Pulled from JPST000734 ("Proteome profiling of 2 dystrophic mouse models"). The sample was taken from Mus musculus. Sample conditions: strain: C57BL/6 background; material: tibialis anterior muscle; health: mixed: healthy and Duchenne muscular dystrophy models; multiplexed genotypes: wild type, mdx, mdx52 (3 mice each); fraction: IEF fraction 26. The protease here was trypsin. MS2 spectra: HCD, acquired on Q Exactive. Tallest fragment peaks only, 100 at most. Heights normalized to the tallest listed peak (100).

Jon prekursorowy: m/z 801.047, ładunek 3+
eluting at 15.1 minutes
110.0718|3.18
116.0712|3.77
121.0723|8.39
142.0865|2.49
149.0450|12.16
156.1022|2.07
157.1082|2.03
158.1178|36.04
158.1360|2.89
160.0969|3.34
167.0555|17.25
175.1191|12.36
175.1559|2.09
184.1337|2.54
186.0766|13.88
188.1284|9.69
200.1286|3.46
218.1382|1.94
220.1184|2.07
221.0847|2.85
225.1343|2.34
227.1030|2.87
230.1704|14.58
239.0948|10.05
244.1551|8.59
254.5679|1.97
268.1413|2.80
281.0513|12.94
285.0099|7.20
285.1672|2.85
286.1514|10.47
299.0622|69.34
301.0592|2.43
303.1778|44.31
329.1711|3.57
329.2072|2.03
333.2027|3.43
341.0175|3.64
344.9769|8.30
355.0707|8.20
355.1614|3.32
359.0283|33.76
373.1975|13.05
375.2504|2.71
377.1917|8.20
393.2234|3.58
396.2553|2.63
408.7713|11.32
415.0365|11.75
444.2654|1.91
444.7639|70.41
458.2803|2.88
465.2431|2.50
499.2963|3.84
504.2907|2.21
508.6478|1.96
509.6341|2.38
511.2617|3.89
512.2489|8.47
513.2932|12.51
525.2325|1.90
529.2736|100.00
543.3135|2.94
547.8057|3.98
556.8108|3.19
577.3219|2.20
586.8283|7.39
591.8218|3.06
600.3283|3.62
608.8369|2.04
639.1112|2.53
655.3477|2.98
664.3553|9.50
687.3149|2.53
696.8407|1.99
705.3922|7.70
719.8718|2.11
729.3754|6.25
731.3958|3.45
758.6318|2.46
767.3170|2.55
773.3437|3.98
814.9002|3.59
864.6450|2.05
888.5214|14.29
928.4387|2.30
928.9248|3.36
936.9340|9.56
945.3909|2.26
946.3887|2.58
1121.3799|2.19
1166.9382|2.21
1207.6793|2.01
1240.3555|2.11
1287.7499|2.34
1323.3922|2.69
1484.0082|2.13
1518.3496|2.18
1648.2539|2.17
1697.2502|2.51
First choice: [+229.1629]-K[+229.1629]EGDHSSQEGDEDPEQR
ID confidence: 99%
Mods: a TMT 6/10/11-plex tag on the N-terminus and a TMT 6/10/11-plex tag on K1; Calculated mass: 2400.1195 Da; Explained intensity: 44%; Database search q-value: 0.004; Neutral mass: 2400.119 Da; Order not shown by the fragments: K1-D4, G10-D11, E12-D13, P14-E15
Peaks accounted for:
110.0718	imm(H)
157.1082	y1-H2O+
175.1191	y1+
227.1030	internal-PE
230.1704	intact tag
285.1672	y2-H2O+
286.1514	y2-NH3+
303.1778	y2+
355.1614	internal-PEQ
444.7639	b4++
504.2907	b5-H2O++
511.2617	y4-H2O+
512.2489	y4-NH3+
513.2932	b5++
529.2736	y4+
547.8057	b6-H2O++
556.8108	b6++
600.3283	b7++
655.3477	b8-H2O++
664.3553	b8++
719.8718	b9-H2O++
773.3437	y6+
814.9002	b11++
888.5214	b4+
936.9340	b13++
945.3909	y8+
946.3887	y8+ iso1